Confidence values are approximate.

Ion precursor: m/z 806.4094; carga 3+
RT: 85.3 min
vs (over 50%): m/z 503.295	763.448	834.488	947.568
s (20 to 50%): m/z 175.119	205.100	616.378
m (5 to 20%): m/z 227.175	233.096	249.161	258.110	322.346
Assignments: y7 834.488, y4 503.295, y8 947.568, y6 763.448, y1 175.119, y5 616.378, IL internal 227.175
ID: TM[Oxidation]ADSSYASEVQAILAFLSLQR
Confidence: highly likely, 90%
Chemical formula: C105H169N27O36S
Precursor error: +4.9 ppm
Bond coverage: 6 of 21
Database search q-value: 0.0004
Source protein: Fermitin family homolog 3 (Fermt3, Q8K1B8)
Precursor neutral mass: 2416.206 Da
Order not fixed by the main ion series: T1-I14, S19-Q21

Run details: The sample originates from Mus musculus. Sample conditions: strain: GAN-KP gastric cancer cells; material: extracellular vesicles from conditioned medium. The protease here was trypsin. Recorded on Q Exactive.